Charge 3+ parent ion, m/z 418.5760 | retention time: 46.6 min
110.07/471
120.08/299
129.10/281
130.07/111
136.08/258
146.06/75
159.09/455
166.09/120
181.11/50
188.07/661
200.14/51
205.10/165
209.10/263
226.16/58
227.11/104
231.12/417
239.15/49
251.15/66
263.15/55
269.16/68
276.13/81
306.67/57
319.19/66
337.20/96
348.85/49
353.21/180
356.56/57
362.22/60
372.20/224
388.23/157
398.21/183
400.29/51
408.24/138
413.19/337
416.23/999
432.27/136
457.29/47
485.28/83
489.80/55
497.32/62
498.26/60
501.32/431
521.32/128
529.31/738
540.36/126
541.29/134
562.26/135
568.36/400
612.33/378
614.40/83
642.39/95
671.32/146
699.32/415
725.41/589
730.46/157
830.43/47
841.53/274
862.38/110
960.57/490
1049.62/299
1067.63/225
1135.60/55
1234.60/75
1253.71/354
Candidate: RGTTILAKHAW - 99%
Precursor mass error: +1.7 ppm
Intensity explained: 56%
Cleavages seen: 7 of 10
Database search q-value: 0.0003
From protein: Vesicle-associated membrane protein 7 (VAMP7, P51809)
Protein's organism: Homo sapiens
Measured neutral mass: 1252.706 Da
Stretches of unproven order: R1-T4
Marked peaks:
H immonium: 110.07
W immonium: 159.09
int. HA-CO: 181.11
int. AK: 200.14
y1: 205.10
int. HA: 209.10
y2: 276.13
y5²⁺: 306.67
int. AKH: 337.20
a4: 388.23
b4-H2O: 398.21
int. AKHA: 408.24
y3: 413.19
b4: 416.23
b9²⁺: 489.80
a5: 501.32
b5: 529.31
y4: 541.29
y5: 612.33
a6: 614.40
b6: 642.39
y6: 725.41
b8: 841.53
b9-H2O: 960.57
b10: 1049.62
precursor: 1253.71

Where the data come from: The sample is from Homo sapiens. Sample conditions: material: primary tumor tissue (colon); clinical group: colorectal adenocarcinoma; extract: HLA class I peptides (W6/32 immunoprecipitation). Proteolytic digestion was not part of the sample preparation. Instrument of acquisition: Orbitrap Ascend.